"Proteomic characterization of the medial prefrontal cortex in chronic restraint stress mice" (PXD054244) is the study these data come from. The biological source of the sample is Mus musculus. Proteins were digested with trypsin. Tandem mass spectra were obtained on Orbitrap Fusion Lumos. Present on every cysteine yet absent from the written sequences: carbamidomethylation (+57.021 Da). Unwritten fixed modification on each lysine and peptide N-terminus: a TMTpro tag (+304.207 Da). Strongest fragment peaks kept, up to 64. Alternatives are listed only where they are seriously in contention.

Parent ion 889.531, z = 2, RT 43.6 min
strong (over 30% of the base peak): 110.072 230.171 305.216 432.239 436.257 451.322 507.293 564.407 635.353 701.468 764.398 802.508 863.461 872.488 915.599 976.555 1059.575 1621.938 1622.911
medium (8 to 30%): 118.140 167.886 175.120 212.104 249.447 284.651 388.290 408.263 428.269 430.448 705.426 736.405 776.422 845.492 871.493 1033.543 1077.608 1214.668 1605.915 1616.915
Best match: MAQEVLTHLK
Match confidence: high
Modified residues: only the fixed ones
Elemental formula: C67[13C]14H138N16[15N]4O21S
Theoretical neutral mass: 1777.0417 Da
Bonds covered: 9 of 9
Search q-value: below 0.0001
Source protein: Exportin-1 (Xpo1, Q6P5F9)
Organism: Mus musculus
Precursor neutral mass: 1777.047 Da
Residues whose order the peaks leave open: none
Interpreted peaks:
451.322 → y1 +K
564.407 → y2 +L
701.468 → y3 +H
802.508 → y4 +T
915.599 → y5 +L
436.257 → b1 +M
507.293 → b2 +A
635.353 → b3 +Q
764.398 → b4 +E
863.461 → b5 +V
976.555 → b6 +L
1077.608 → b7 +T
1214.668 → b8 +H
1059.575 → b7-H2O
408.263 → a1
736.405 → a4
110.072 → Imm-H
305.216 → tag ion